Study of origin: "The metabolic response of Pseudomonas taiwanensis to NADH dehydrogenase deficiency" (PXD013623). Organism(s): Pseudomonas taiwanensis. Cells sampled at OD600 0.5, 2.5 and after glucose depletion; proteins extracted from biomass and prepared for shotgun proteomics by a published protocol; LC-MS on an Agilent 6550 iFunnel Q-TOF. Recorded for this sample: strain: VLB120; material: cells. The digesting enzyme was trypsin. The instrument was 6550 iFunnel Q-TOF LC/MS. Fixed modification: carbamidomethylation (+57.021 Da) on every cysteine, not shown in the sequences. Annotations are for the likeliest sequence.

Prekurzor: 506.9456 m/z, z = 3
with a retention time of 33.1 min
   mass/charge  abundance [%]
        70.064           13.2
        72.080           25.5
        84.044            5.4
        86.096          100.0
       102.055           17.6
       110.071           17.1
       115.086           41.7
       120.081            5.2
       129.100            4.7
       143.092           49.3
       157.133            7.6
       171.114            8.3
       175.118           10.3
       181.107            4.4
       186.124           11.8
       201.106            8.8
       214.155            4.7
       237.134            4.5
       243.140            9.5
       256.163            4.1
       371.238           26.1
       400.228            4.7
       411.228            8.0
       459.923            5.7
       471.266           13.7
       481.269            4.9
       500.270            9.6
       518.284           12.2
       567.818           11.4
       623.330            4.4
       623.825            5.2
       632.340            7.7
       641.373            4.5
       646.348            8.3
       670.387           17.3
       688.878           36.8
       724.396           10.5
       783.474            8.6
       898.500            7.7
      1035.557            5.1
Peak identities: {"86.096": "imm L/I", "115.086": "a2", "688.878": "y12^2", "371.238": "y3", "72.080": "imm V", "102.055": "imm E", "670.387": "y6", "110.071": "imm H", "70.064": "imm P", "518.284": "y9^2", "186.124": "y3^2", "567.818": "y10^2", "724.396": "y13^2", "175.118": "y1", "783.474": "y7", "171.114": "internal-IG", "632.340": "y11^2", "898.500": "y8", "84.044": "imm E-H2O", "623.825": "y11-NH3^2", "1035.557": "y9", "237.134": "internal-VH", "623.330": "b12^2", "256.163": "b3"}
Best candidate: AAIEVHDIGLEPVR - confident
PTMs: none
Error: -3.4 ppm
Explained intensity: 73%
Backbone bonds with an ion: 11 of 13
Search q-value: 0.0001
Observed mass: 1517.815 Da
Order not fixed by the main ion series: G9-E11